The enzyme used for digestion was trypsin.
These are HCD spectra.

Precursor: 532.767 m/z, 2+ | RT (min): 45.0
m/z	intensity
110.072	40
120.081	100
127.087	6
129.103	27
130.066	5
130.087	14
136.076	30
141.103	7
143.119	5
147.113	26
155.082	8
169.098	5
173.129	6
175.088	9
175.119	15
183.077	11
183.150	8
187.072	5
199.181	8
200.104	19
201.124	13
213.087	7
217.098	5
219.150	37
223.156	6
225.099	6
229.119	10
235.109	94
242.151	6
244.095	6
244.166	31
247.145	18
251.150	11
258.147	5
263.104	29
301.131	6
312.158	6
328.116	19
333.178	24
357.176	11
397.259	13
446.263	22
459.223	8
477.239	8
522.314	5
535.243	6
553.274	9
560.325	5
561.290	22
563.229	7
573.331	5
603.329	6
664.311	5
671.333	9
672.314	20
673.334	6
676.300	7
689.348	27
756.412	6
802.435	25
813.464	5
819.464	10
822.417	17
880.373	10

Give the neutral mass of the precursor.
Take the m/z, subtract 1.00728, multiply what remains by 2, and you get 1063.519 Da.

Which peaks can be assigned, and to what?
147.113 y1 +K | 333.178 y3 +GE | 446.263 y4 +I | 561.290 y5 +D | 689.348 y6 +Q | 802.435 y7 +I | 263.104 b2 +DF | 129.103 y1-H2O | 130.087 y1-NH3 | 258.147 y2-H2O | 671.333 y6-H2O | 235.109 a2 | 187.072 internal GE | 201.124 internal DI-CO | 229.119 internal DI | 242.151 internal IQ | 244.095 internal QD | 357.176 internal IQD | 120.081 imm F

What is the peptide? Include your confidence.
DFIQDIGEK
Certainty: 99%
Could also be: none found

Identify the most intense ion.
m/z 120.081 represents imm F, namely the immonium ion of phenylalanine.

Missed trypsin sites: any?
None present.

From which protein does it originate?
Water stress and hypersensitive response domain-containing protein (TRAES_3BF008500100CFD_c1, A0A077RSD9), residues 27 to 35; the same sequence is also encoded elsewhere (other genes: 2).

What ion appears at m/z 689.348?
That's y6 at m/z 689.348, in other words the last 6 residues (QDIGEK), charge 1+.